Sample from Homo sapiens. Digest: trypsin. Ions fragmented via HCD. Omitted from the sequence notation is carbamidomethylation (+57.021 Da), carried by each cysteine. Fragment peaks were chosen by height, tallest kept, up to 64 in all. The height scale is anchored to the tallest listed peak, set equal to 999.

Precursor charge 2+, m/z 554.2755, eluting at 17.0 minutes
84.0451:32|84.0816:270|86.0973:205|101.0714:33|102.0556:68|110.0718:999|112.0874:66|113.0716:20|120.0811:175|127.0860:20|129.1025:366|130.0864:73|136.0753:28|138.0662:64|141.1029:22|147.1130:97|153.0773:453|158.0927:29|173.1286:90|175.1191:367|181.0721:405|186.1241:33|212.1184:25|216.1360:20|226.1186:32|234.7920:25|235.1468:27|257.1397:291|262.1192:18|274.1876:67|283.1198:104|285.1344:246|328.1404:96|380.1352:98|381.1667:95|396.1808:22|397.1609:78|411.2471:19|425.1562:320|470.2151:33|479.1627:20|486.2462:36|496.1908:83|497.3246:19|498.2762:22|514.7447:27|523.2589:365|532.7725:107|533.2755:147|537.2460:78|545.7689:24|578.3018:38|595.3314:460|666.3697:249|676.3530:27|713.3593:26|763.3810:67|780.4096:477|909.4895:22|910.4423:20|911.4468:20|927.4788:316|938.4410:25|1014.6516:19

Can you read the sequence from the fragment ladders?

The 2+ precursor at m/z 554.2755 corresponds to a neutral mass of 1106.536 Da.

Stepping through the y ions from the C-terminus, beginning from water plus a proton (19.018):
y1 175.1191: +156.1013 = R
y2 274.1876: +99.0685 = V
y3 411.2471: +137.0595 = H
y4 498.2762: +87.0291 = S
y5 595.3314: +97.0552 = P
y6 666.3697: +71.0383 = A
y7 780.4096: +114.0399 = N
y8 927.4788: +147.0692 = F
Between the last y ion and the whole peptide (MH+): 180.06 = H with the terminal +43.01

For the b series, read from the N-terminus and start from a proton (1.007):
b1 181.0721: +180.0648 = H with the terminal +43.01
b2 328.1404: +147.0683 = F

The matched peptide is [Carbamyl]-HFNAPSHVR, calculated mass 1106.537 Da.

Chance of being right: 99%
Marked peaks:
175.1191 → y_1 +R
274.1876 → y_2 +V
411.2471 → y_3 +H
498.2762 → y_4 +S
595.3314 → y_5 +P
666.3697 → y_6 +A
780.4096 → y_7 +N
927.4788 → y_8 +F
181.0721 → b_1 +[Carbamyl]-H
328.1404 → b_2 +F
158.0927 → y_1-NH3
578.3018 → y_5-NH3
763.3810 → y_7-NH3
425.1562 → b_3-NH3
496.1908 → b_4-NH3
153.0773 → a_1
262.1192 → int(FN)
110.0718 → imm. H
112.0874 → imm. R-NH3
120.0811 → imm. F